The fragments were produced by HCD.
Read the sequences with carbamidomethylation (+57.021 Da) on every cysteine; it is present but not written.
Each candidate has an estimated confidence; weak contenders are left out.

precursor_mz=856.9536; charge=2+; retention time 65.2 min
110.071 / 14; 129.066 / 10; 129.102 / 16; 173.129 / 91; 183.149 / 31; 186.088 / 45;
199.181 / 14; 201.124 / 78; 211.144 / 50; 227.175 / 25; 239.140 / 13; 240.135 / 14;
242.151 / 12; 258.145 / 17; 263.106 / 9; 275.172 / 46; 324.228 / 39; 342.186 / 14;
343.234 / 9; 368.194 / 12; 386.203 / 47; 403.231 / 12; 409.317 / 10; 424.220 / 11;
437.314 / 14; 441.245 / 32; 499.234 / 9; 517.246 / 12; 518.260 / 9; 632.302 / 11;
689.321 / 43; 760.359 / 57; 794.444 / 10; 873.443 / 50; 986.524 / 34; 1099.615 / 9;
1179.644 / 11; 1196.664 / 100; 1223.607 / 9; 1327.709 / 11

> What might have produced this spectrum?
SLGQMPIIIAGNDQQK - 99%

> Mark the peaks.
1196.66 [y11] | 173.13 [a2] | 201.12 [b2] | 760.36 [y7] | 211.14 [PI internal] | 873.44 [y8] | 386.20 [b4] | 275.17 [y2] | 186.09 [GQ internal] | 689.32 [y6] | 324.23 [PII internal] | 986.52 [y9] | 183.15 [PI-CO internal] | 227.18 [II internal] | 258.15 [b3] | 129.10 [y1-H2O] | 199.18 [II-CO internal] | 342.19 [MPI internal] | 437.31 [PIII internal] | 240.14 [b3-H2O] | 368.19 [b4-H2O] | 517.25 [b5] | 403.23 [y3] | 242.15 [IAG internal] | 632.30 [y5] | 1179.64 [y11-NH3] | 1327.71 [y12] | 129.07 [AG internal] | 499.23 [b5-H2O] | 518.26 [y4] | 1099.62 [y10]

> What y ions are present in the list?
y2, y3, y4, y5, y6, y7, y8, y9, y10, y11 and y12.

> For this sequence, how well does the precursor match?
Referenced to the computed m/z of 856.9536, the error is 0.0 ppm.

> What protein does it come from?
Medium-chain specific acyl-CoA dehydrogenase, mitochondrial (ACADM, P11310), residues 127 to 142.

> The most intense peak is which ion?
m/z 1196.664 corresponds to y11, i.e. the last 11 residues (PIIIAGNDQQK), charge 1+.